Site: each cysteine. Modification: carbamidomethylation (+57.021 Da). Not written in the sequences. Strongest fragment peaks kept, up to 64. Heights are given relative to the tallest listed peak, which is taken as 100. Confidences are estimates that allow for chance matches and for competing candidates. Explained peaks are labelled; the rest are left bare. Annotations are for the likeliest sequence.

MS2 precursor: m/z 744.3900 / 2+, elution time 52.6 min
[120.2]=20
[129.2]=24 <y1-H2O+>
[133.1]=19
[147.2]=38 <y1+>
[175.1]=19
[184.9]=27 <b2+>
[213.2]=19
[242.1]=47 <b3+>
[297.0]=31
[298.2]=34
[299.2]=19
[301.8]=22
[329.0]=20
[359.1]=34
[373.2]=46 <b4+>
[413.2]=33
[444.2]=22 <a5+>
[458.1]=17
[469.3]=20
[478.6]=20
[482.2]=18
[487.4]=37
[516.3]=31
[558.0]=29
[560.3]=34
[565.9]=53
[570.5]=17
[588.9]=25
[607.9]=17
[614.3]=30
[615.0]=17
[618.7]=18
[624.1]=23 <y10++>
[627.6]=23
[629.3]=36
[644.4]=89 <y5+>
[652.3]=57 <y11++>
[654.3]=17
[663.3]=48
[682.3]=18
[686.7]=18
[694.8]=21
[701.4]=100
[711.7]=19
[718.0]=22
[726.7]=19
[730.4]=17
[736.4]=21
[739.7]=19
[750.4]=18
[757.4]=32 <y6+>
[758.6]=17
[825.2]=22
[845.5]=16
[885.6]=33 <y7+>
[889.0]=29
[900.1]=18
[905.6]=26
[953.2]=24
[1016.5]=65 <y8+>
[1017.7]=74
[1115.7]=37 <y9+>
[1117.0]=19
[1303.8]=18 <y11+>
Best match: ALGMVMQLPERDK [high]
Molecular formula: C63H110N18O19S2
Calculated monoisotopic mass: 1486.7636 Da
Mass error: +1.2 ppm
Share of listed intensity explained: 30%
Bond coverage: 8 of 12
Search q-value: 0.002
Protein: ATP-dependent zinc metalloprotease FtsH (ftsH, A0A1S1P8X0)
Protein positions: 446-458
Measured neutral mass: 1486.765 Da
Residues the ladder does not order: A1-L2, P9-D12

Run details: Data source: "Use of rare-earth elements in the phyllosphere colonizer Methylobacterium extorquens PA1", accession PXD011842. The sample was taken from Methylorubrum extorquens PA1. For digestion, trypsin was used. The peptide ions were fragmented by HCD; the mass spectrometer was Orbitrap Fusion. Fragment masses are of low resolution, good to about 0.5 m/z.